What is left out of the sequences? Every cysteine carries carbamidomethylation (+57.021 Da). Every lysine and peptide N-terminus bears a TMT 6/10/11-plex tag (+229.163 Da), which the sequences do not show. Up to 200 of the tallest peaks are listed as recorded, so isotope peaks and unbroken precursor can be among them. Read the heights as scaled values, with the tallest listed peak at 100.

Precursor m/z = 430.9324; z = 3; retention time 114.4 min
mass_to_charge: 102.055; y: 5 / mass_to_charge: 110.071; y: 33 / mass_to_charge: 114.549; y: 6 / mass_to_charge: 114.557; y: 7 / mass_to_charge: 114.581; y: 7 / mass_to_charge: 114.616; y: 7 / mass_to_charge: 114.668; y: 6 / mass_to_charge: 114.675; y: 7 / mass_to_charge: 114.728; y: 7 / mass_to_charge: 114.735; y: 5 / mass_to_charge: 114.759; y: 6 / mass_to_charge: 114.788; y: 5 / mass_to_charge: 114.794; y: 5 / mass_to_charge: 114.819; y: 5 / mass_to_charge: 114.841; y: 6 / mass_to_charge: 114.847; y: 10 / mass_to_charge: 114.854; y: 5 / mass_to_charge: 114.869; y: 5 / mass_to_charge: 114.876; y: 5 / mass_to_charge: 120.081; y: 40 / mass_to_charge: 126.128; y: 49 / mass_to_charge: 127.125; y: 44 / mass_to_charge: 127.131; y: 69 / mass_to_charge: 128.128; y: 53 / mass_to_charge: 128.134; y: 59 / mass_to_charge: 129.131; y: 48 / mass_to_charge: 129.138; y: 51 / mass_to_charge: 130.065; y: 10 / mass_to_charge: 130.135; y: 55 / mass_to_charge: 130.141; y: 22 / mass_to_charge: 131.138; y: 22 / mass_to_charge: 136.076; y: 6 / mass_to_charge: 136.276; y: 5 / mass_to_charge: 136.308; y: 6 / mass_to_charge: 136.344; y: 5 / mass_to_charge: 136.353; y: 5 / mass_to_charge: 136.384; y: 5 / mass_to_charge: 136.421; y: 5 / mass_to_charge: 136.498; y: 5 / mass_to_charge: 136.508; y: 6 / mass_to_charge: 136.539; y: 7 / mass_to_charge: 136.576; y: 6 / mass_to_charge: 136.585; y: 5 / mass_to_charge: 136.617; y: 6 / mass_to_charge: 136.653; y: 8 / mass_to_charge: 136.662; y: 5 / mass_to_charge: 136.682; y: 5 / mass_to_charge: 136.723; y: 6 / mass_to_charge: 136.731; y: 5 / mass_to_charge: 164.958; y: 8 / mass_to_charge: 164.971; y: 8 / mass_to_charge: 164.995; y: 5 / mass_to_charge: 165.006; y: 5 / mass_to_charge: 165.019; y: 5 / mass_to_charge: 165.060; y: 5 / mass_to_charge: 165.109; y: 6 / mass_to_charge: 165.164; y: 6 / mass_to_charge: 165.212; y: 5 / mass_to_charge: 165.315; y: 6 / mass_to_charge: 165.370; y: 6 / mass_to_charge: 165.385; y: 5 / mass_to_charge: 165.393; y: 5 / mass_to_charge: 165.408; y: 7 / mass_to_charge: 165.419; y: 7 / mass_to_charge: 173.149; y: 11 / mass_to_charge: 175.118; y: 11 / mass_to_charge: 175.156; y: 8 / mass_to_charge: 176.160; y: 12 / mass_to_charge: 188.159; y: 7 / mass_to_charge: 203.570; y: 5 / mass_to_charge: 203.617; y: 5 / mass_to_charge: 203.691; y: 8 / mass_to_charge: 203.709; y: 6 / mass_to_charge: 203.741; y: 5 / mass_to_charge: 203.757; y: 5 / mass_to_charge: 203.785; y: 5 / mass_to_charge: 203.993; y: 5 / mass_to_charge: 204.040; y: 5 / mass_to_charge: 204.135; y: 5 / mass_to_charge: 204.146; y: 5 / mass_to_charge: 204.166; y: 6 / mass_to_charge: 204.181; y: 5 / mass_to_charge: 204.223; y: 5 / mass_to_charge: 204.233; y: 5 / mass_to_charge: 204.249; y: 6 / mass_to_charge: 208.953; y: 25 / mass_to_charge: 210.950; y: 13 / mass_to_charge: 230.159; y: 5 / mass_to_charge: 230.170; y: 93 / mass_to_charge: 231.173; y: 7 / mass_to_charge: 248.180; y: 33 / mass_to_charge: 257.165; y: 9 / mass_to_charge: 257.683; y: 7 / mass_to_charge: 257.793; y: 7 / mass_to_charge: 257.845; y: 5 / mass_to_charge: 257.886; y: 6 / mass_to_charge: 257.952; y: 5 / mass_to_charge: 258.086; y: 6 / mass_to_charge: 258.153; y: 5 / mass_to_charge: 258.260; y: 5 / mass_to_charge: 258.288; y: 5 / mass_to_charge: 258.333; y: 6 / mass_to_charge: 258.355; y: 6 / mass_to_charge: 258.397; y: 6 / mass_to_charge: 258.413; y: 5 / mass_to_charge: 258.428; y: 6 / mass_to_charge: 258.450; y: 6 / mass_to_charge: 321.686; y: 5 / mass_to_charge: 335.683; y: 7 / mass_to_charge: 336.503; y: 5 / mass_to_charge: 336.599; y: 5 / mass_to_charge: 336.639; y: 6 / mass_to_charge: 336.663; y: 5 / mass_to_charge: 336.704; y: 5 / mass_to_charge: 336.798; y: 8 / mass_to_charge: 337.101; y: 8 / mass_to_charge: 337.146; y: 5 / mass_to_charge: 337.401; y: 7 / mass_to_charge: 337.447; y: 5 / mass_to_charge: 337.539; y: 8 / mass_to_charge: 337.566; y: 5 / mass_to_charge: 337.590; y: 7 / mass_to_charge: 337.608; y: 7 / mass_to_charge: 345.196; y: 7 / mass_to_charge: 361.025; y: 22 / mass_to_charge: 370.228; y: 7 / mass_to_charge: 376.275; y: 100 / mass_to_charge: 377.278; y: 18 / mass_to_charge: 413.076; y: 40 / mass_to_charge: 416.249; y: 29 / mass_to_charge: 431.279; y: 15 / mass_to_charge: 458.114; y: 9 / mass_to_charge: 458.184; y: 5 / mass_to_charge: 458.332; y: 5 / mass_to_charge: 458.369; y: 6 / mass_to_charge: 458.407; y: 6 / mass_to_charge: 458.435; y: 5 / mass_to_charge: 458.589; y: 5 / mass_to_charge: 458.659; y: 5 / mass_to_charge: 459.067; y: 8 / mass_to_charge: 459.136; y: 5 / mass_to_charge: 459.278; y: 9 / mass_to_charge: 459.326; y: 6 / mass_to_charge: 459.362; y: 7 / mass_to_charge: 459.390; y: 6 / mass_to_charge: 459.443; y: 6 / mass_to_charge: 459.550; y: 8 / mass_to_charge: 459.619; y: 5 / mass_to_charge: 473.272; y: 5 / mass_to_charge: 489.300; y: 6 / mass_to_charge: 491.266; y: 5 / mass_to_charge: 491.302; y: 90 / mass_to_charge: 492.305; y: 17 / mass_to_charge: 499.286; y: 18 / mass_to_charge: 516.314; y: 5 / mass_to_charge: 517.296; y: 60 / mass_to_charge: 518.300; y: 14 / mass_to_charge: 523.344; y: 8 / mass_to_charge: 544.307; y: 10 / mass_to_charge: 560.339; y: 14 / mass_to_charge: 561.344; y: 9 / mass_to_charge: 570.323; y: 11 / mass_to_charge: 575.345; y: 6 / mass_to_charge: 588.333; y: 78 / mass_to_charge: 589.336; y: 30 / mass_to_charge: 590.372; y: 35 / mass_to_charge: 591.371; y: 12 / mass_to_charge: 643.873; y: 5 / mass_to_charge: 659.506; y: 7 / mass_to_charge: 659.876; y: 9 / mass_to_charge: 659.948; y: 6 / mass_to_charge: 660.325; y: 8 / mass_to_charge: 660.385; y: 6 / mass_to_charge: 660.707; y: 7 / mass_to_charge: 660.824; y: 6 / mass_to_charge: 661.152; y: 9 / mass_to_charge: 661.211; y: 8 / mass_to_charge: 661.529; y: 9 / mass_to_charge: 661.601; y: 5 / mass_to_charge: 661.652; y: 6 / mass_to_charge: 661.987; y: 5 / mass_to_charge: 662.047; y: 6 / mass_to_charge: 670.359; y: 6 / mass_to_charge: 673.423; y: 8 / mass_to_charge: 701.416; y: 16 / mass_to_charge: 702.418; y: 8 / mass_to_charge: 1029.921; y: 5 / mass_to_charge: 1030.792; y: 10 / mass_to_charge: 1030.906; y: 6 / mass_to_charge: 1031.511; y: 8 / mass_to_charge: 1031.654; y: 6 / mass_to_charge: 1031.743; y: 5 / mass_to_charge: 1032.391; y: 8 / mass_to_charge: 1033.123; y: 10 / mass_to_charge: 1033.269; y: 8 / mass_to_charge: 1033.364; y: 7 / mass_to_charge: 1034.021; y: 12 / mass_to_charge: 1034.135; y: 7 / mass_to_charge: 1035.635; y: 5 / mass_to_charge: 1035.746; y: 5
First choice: WTAIVDK (very high)
Chemical formula: C55[13C]8H101N11[15N]2O15; Precursor mass error: +0.4 ppm; Explained intensity: 48%; Bond coverage: 6 of 6; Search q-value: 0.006; From protein: Importin-7 (Ipo7, Q9EPL8); Residues: 126-132; Organism: Mus musculus; Measured neutral mass: 1289.775 Da
Peak identities:
| m/z | ion |
|---|---|
| 126.128 | reporter ion |
| 127.125 | reporter ion |
| 127.131 | reporter ion |
| 128.128 | reporter ion |
| 128.134 | reporter ion |
| 129.131 | reporter ion |
| 129.138 | reporter ion |
| 130.135 | reporter ion |
| 130.141 | reporter ion |
| 131.138 | reporter ion |
| 230.170 | intact tag |
| 231.173 | intact tag iso1 |
| 376.275 | y1 |
| 377.278 | y1 iso1 |
| 416.249 | b1 |
| 489.300 | a2 |
| 491.302 | y2 |
| 492.305 | y2 iso1 |
| 499.286 | b2-H2O |
| 517.296 | b2 |
| 518.300 | b2 iso1 |
| 560.339 | a3 |
| 561.344 | a3 iso1 |
| 570.323 | b3-H2O |
| 588.333 | b3 |
| 589.336 | b3 iso1 |
| 590.372 | y3 |
| 591.371 | y3 iso1 |
| 673.423 | a4 |
| 701.416 | b4 |
| 702.418 | b4 iso1 |

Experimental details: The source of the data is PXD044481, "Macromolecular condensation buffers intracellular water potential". The biological source of the sample is Mus musculus. Conditions of this sample: material: primary lung fibroblasts; tmt channels: control, hypoosmotic, hyperosmotic, low temperature, high temperature (duplicates) mixed in one run. The proteins were cleaved with trypsin. Instrument used: Q Exactive. Fragmentation used: HCD.